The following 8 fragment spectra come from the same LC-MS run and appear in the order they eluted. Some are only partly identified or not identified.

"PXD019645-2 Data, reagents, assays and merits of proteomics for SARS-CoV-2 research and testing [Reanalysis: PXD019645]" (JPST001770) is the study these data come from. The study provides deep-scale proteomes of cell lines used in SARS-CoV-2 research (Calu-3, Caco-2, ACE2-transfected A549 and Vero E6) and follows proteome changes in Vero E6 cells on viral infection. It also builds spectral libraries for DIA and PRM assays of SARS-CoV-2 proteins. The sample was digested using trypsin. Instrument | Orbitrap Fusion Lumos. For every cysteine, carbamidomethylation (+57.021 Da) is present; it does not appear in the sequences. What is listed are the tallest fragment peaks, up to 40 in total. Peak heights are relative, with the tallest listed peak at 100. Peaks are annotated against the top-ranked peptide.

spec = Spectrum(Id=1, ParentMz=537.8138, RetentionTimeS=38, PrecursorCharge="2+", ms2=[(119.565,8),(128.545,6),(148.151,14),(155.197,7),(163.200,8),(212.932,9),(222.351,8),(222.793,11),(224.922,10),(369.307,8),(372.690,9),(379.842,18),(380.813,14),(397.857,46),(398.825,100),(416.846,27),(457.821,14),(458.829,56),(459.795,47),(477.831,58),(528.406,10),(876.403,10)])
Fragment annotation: nothing assigned
Best match: unknown

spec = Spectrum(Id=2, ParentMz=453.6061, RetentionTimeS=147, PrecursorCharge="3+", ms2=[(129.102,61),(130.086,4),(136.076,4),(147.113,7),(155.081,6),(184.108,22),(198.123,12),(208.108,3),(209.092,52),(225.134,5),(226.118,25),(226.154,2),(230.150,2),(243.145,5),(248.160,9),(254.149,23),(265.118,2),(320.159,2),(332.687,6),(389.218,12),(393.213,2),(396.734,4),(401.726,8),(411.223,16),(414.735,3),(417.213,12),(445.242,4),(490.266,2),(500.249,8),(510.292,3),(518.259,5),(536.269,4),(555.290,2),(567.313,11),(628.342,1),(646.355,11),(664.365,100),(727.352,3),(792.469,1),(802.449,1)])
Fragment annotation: nothing assigned
Best match: no reliable match

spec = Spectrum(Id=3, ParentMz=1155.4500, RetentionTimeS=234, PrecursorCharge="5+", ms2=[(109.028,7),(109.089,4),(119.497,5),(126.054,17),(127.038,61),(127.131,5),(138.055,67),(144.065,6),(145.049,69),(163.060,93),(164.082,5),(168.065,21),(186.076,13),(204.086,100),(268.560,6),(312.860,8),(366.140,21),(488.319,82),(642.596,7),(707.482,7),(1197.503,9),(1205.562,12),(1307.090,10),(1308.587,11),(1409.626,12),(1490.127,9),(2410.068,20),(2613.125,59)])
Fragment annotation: nothing assigned
Best match: no confident match

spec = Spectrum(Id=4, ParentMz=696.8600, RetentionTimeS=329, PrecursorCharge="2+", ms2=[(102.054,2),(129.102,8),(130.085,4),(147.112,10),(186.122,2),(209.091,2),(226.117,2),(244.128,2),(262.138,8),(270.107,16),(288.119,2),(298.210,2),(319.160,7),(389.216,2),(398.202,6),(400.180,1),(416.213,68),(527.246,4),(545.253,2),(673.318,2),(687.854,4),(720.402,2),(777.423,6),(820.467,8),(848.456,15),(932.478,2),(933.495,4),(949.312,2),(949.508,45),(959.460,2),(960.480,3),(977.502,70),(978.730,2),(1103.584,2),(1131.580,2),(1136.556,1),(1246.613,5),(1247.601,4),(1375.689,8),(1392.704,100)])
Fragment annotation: nothing assigned
Best match: unknown

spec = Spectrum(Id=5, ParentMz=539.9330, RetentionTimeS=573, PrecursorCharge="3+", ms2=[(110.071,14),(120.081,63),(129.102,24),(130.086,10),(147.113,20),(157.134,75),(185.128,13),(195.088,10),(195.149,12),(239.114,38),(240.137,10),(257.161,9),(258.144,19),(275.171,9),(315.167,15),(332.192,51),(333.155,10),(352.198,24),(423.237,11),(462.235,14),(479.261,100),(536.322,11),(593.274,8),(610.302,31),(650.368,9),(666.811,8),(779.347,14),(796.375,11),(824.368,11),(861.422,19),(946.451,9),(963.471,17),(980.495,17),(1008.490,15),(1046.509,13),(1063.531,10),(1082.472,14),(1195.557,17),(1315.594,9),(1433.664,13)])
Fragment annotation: nothing assigned
Best match: not identified

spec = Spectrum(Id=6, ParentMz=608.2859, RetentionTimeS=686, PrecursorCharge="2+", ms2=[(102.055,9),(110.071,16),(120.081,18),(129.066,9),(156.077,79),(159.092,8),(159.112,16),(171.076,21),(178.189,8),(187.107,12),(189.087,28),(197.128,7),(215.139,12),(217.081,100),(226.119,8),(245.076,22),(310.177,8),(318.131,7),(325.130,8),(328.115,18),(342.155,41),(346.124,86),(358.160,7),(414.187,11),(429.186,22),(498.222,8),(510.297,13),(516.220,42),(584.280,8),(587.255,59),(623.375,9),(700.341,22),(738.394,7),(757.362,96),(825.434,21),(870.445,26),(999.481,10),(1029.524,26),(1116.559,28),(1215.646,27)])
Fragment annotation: nothing assigned
Best match: no peptide assigned

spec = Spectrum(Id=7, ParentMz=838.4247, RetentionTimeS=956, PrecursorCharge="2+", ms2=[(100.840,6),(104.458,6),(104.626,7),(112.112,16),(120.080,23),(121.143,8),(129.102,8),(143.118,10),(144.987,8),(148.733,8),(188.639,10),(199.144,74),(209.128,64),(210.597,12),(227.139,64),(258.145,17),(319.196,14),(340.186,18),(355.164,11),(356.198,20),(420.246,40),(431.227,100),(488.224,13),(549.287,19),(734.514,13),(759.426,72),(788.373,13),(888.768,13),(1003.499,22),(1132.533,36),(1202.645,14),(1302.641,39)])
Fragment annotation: nothing assigned
Best match: no reliable match

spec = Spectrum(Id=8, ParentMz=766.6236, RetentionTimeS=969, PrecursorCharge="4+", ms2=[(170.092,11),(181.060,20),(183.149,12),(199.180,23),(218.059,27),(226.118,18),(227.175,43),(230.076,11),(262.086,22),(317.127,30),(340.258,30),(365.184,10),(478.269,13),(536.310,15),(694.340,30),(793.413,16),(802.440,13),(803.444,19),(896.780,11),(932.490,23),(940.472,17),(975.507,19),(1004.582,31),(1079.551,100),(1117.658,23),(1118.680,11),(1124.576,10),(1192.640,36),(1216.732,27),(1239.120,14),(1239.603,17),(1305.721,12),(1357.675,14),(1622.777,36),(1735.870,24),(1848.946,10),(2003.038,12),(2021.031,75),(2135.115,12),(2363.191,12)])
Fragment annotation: nothing assigned
Best match: not identified
Several fragments fit a peptide of similar m/z: GCVVLNQLLFELK, charge 2, m/z 766.93; its peaks: b2 218.059, b3 317.127, y4 536.310, y8 1004.582, y9 1117.658, y10 1216.732